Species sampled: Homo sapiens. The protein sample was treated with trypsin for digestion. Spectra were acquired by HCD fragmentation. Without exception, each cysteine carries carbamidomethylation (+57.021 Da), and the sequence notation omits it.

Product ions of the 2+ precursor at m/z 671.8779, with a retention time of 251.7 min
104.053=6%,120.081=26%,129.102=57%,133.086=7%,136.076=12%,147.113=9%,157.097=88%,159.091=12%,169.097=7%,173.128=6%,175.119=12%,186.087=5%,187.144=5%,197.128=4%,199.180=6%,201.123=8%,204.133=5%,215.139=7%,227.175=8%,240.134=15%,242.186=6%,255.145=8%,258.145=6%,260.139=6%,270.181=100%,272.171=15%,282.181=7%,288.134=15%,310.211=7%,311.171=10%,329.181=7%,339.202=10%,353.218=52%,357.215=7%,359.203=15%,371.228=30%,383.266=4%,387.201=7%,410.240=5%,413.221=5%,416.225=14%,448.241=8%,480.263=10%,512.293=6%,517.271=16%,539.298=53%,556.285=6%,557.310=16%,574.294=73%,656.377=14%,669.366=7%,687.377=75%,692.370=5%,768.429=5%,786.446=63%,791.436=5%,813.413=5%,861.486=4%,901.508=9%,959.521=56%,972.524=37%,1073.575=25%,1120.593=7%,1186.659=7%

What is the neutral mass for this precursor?
1341.741 Da, the result of (m/z minus 1.00728) times 2.

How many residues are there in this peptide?
A total of 12 residues.

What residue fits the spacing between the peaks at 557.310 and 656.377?
Taking the difference yields 99.067, in agreement with valine (V), residue mass 99.068.

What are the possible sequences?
{"(+43.01)-LLTWVIGTGSPR": 0.99}

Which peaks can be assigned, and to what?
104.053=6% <unknown>,120.081=26% <unknown>,129.102=57% <a1>,133.086=7% <unknown>,136.076=12% <unknown>,147.113=9% <unknown>,157.097=88% <b1>,159.091=12% <imm. W>,169.097=7% <unknown>,173.128=6% <unknown>,175.119=12% <y1>,186.087=5% <unknown>,187.144=5% <int. LT-CO>,197.128=4% <int. LT-H2O>,199.180=6% <unknown>,201.123=8% <unknown>,204.133=5% <unknown>,215.139=7% <int. LT>,227.175=8% <unknown>,240.134=15% <unknown>,242.186=6% <a2>,255.145=8% <y2-NH3>,258.145=6% <unknown>,260.139=6% <int. TW-CO>,270.181=100% <b2>,272.171=15% <y2>,282.181=7% <unknown>,288.134=15% <int. TW>,310.211=7% <unknown>,311.171=10% <unknown>,329.181=7% <int. IGTG>,339.202=10% <unknown>,353.218=52% <b3-H2O>,357.215=7% <unknown>,359.203=15% <y3>,371.228=30% <b3>,383.266=4% <unknown>,387.201=7% <int. TWV>,410.240=5% <unknown>,413.221=5% <unknown>,416.225=14% <y4>,448.241=8% <unknown>,480.263=10% <unknown>,512.293=6% <unknown>,517.271=16% <y5>,539.298=53% <b4-H2O>,556.285=6% <y6-H2O>,557.310=16% <b4>,574.294=73% <y6>,656.377=14% <b5>,669.366=7% <y7-H2O>,687.377=75% <y7>,692.370=5% <unknown>,768.429=5% <y8-H2O>,786.446=63% <y8>,791.436=5% <unknown>,813.413=5% <unknown>,861.486=4% <unknown>,901.508=9% <unknown>,959.521=56% <unknown>,972.524=37% <y9>,1073.575=25% <y10>,1120.593=7% <unknown>,1186.659=7% <y11>

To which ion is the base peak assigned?
m/z: 270.181 | Ion: b2 | Description: the first 2 residues (LL), charge 1+